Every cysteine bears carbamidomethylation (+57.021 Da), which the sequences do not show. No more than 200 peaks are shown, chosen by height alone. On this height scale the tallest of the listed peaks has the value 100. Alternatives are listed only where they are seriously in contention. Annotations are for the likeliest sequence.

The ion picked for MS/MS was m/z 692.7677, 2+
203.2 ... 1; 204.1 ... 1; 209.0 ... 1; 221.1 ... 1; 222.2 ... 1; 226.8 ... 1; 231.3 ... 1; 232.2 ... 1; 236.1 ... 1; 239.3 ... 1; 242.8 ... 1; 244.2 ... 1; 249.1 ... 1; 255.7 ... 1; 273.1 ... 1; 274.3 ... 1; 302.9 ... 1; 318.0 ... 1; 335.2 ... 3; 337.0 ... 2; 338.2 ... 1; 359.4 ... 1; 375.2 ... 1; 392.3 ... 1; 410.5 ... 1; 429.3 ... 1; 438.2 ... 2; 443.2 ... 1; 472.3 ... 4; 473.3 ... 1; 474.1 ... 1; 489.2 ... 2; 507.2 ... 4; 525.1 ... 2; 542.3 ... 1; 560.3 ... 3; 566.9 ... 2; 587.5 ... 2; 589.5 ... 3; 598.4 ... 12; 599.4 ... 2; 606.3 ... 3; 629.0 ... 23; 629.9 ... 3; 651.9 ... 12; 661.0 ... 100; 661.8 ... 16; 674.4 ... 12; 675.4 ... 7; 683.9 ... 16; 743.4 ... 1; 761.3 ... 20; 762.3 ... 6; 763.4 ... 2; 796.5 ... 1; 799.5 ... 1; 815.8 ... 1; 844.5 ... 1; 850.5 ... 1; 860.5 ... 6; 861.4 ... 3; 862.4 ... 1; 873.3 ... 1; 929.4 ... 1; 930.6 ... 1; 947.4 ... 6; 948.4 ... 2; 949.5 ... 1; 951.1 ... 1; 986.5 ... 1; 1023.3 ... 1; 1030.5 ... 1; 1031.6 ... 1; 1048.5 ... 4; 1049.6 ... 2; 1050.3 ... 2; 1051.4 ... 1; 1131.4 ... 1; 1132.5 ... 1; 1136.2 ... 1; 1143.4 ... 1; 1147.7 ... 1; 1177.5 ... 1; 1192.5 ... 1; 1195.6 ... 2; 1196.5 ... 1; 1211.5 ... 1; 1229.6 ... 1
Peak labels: y2 335.2 | y3 472.3 | y4 587.5 | y5 674.4 | y6 761.3 | y7 860.5 | y8 947.4 | y9 1048.5 | y10++ 598.4 | b3 438.2 | y10-H2O++ 589.5 | b4-H2O 507.2 | b5-H2O 606.3 | p-H2O++ 683.9 | y3 iso1 473.3 | y6 iso1 762.3 | y7 iso1 861.4 | y8 iso1 948.4 | y9 iso1 1049.6
Putative IDs: {"(ac)-M(ox)M(ox)TSVSSDHCR": "99%"}
Molecular formula: C51H85N17O22S3
Monoisotopic mass: 1383.5217 Da
Explained intensity: 35%
Bond coverage: 9 of 10
Protein: Ubiquitin-associated protein 2 (UBAP2, Q5T6F2)
Residues: 1-11
Organism: Homo sapiens
Measured neutral mass: 1383.521 Da
Order not fixed by the main ion series: C10-R11

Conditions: The sample was sourced from Homo sapiens. Recorded for this sample: strain: MCF-7; material: cells; extract: immunoprecipitate, in-gel trypsin digest. The protein sample was treated with trypsin for digestion. The fragment scans are low resolution (about ±0.5 m/z).